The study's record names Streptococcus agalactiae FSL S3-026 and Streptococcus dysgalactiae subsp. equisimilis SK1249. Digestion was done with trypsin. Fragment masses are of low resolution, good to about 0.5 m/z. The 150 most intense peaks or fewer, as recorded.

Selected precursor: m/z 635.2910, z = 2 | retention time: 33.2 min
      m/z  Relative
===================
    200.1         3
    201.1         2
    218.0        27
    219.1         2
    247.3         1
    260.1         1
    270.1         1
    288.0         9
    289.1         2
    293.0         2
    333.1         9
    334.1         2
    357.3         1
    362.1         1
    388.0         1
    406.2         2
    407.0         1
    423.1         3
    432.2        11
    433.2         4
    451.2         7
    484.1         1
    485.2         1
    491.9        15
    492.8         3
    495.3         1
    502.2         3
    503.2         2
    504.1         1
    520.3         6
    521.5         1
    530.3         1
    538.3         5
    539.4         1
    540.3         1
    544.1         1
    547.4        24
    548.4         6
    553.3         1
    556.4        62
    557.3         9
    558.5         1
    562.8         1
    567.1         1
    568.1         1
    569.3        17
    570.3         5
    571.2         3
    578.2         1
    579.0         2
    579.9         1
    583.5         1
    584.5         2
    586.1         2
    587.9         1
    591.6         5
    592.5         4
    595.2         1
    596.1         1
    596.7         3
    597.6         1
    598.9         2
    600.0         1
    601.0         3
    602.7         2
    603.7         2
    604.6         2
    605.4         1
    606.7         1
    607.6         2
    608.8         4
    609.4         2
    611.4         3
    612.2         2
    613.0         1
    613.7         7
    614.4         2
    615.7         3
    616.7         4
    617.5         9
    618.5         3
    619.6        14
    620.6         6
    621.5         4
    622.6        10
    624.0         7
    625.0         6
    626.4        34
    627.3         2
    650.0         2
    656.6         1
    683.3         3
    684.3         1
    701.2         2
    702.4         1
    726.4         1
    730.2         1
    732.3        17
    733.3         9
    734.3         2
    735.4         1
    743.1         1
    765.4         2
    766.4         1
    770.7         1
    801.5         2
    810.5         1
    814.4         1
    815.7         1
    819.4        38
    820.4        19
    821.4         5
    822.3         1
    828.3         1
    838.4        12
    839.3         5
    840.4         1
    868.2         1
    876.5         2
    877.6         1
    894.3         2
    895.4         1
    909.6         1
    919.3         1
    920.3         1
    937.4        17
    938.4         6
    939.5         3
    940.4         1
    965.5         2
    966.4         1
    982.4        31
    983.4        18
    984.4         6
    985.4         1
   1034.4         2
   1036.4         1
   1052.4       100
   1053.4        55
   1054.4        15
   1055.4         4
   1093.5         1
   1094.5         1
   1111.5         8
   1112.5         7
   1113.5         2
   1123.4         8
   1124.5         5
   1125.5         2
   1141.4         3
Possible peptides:
1) SAEYSYHVDAK | 0.99
Modified residues: none | Chemical formula: C56H80N14O20 | Theoretical neutral mass: 1268.5673 Da | Error: +0.1 ppm | Matched intensity: 68%
Peak identities:
m/z 200.1: y2-H2O
m/z 218.0: y2
m/z 288.0: b3
m/z 333.1: y3
m/z 423.1: a4
m/z 432.2: y4
m/z 451.2: b4
m/z 491.9: y8++
m/z 520.3: b5-H2O
m/z 538.3: b5
m/z 539.4: b5 isotope
m/z 547.4: y9-H2O++
m/z 556.4: y9++
m/z 569.3: y5
m/z 570.3: y5 isotope
m/z 626.4: parent-H2O++
m/z 683.3: b6-H2O
m/z 684.3: b6-H2O isotope
m/z 701.2: b6
m/z 732.3: y6
m/z 733.3: y6 isotope
m/z 819.4: y7
m/z 820.4: y7 isotope
m/z 838.4: b7
m/z 839.3: b7 isotope
m/z 937.4: b8
m/z 938.4: b8 isotope
m/z 982.4: y8
m/z 983.4: y8 isotope
m/z 1052.4: b9
m/z 1053.4: b9 isotope
m/z 1111.5: y9
m/z 1123.4: b10
m/z 1124.5: b10 isotope